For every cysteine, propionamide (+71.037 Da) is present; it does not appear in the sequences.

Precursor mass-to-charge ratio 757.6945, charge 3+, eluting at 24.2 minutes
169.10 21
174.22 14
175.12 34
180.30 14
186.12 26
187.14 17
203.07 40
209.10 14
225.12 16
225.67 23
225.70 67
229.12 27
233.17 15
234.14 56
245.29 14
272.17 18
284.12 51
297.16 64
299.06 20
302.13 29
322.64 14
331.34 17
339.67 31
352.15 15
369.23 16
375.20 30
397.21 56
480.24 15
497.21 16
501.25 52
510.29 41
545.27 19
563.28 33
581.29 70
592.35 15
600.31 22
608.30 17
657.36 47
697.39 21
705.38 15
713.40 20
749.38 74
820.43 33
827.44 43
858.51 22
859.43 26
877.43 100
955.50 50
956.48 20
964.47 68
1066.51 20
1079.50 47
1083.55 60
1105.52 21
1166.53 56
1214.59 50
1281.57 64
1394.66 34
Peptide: KYSTTPAQLDSDGSYFLYSK
Conf.: 99%
Modifications: none; Formula: C103H151N23O35; Calculated monoisotopic mass: 2270.0743 Da; Mass error: -5.6 ppm; Bonds covered: 14 of 19; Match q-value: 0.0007; Measured neutral mass: 2270.062 Da; Residues the ladder does not order: K1-T4, G13-S14, S19-K20
Labelled peaks: y(2) = 234.14, y(3) = 397.21, y(4) = 510.29, y(5) = 657.36, y(6) = 820.43, y(8) = 964.47, y(9) = 1079.50, y(10) = 1166.53, y(11) = 1281.57, y(12) = 1394.66, b(4) = 480.24, b(5) = 581.29, b(6)(2+) = 339.67, b(7) = 749.38, b(7)(2+) = 375.20, b(8) = 877.43, b(5)-H2O = 563.28, b(8)-H2O = 859.43, internal-PA = 169.10, internal-DS = 203.07, internal-LD = 229.12, internal-PAQ = 297.16, internal-YST = 352.15

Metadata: Digestion was done with trypsin. Setup: Orbitrap Exploris 240, HCD.